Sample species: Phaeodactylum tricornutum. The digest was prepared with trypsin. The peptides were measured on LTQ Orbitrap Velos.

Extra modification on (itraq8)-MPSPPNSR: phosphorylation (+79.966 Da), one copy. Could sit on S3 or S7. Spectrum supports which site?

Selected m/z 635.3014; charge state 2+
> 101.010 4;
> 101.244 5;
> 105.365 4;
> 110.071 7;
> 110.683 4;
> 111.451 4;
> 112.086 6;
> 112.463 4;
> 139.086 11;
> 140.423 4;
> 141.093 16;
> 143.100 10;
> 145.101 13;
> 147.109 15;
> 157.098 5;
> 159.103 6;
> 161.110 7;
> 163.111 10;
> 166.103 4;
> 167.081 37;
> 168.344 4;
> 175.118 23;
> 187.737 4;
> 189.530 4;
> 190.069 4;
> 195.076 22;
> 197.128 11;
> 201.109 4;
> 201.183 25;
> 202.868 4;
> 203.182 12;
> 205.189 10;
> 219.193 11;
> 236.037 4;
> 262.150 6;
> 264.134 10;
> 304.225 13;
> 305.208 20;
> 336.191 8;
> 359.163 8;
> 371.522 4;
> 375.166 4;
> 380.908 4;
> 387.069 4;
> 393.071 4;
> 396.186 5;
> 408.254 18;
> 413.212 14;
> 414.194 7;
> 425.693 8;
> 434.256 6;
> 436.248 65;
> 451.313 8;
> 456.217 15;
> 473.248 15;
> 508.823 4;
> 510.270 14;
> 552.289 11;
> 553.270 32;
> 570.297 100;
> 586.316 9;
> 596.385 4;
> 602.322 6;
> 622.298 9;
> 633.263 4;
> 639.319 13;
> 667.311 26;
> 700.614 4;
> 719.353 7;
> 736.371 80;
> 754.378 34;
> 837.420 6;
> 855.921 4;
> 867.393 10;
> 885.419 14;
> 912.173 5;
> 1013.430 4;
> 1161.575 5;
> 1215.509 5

The observation of y2 at 262.150, y4 at 473.248 and y5 at 570.297 is consistent with S3 and inconsistent with S7. The modification lies on S3, hence (itraq8)-MPS(ph)PPNSR.

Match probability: 0.99
Labelled peaks: y5 = 570.297, y7-H3PO4 = 736.371, b1 = 436.248, y5-NH3 = 553.270, y1 = 175.118, a1 = 408.254, y4-NH3 = 456.217, y4 = 473.248, y6-H3PO4 = 639.319, y5-H2O = 552.289, p-H3PO4++ = 586.316, y3-NH3 = 359.163, b3-H3PO4 = 602.322, Imm-R-NH3 = 112.086, y2 = 262.150, internal-PPNS = 396.186